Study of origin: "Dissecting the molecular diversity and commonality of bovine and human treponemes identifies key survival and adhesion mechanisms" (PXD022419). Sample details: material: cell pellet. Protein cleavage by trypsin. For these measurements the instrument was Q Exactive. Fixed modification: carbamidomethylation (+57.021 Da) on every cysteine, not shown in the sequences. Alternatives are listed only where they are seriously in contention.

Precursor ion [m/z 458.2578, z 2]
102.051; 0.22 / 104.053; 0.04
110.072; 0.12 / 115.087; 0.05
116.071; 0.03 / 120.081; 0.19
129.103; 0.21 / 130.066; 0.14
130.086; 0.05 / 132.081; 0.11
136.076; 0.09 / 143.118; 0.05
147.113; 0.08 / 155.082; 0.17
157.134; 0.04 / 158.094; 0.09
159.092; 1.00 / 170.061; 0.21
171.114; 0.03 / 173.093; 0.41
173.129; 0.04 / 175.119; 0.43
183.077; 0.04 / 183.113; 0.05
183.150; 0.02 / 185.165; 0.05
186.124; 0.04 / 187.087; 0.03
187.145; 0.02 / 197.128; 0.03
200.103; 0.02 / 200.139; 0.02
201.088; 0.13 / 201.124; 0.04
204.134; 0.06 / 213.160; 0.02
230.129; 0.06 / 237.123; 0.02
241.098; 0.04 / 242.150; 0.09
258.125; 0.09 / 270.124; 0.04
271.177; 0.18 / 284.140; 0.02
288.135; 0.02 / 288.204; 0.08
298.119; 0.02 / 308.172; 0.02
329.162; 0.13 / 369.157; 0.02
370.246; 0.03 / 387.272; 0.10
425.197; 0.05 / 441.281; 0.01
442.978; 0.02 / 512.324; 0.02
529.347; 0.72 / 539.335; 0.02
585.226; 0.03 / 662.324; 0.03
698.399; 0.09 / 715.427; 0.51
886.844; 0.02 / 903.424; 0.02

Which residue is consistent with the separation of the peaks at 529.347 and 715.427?
The match is tryptophan (W): gap 186.080, residue mass 186.079.

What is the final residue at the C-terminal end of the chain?
Residue: arginine (R).

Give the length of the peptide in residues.
The peptide is 8 residues long.

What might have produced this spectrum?
- AEWAAVIR (secure, 99%)

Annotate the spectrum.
{"143.12": "internal AV-CO", "158.09": "y1-NH3", "159.09": "immonium W", "171.11": "internal AV", "173.09": "a2", "175.12": "y1", "183.08": "b2-H2O", "185.17": "internal VI-CO", "201.09": "b2", "213.16": "internal VI", "230.13": "internal WA-CO", "242.15": "internal AAV", "258.13": "internal WA", "271.18": "y2-NH3", "288.20": "y2", "329.16": "internal WAA", "369.16": "b3-H2O", "370.25": "y3-NH3", "387.27": "y3", "441.28": "y4-NH3", "512.32": "y5-NH3", "529.35": "y5", "698.40": "y6-NH3", "715.43": "y6"}

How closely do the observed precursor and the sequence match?
Using the theoretical m/z of 458.2560, one obtains an error of +4.0 ppm.

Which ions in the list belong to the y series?
y1, y2, y3, y5 and y6.

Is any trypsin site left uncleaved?
There are none.

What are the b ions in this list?
b2.